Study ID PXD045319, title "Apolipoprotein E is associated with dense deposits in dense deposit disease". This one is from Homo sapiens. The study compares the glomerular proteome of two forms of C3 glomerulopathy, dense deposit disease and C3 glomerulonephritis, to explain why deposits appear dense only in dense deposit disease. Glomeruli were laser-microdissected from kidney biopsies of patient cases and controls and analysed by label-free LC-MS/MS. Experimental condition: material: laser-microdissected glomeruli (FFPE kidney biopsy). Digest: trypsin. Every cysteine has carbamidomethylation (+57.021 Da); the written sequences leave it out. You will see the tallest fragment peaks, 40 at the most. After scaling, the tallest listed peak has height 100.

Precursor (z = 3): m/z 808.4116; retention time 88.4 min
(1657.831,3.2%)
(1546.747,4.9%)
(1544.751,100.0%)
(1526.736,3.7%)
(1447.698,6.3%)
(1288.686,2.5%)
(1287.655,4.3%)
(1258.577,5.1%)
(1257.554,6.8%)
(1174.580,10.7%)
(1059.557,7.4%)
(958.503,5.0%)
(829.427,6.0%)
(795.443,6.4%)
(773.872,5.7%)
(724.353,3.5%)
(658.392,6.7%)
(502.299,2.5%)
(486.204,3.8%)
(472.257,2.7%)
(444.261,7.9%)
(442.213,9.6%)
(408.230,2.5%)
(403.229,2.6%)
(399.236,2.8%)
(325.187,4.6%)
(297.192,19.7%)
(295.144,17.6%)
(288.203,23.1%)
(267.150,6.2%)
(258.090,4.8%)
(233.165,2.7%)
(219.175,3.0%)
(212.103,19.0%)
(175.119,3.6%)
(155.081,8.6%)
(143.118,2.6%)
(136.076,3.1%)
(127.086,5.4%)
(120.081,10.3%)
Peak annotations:
  175.119 y1
  288.203 y2
  403.229 y3
  502.299 y4
  658.392 y5
  795.443 y6
  958.503 y7
  1059.557 y8
  1174.580 y9
  1287.655 y10
  1447.698 y11
  724.353 y11^2
  1544.751 y12
  1657.831 y13
  829.427 y13^2
  155.081 b2
  212.103 b3
  325.187 b4
  472.257 b5
  1526.736 y12-H2O
  127.086 a2
  297.192 a4
  444.261 a5
  258.090 int PC
  267.150 int FF-CO
  295.144 int FF
  408.230 int LFF
  442.213 int FFF
  486.204 int PCLD
  120.081 immonium F
  136.076 immonium Y
Proposed peptides:
1. GPGLFFFLPCLDTYHK(fo)VDLR, 90%
Error: -0.6 ppm
Share of listed intensity explained: 90%
Backbone bonds with an ion: 17 of 19
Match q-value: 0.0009
Organism: Homo sapiens
Observed mass: 2422.213 Da
Residues whose order the peaks leave open: G1-P2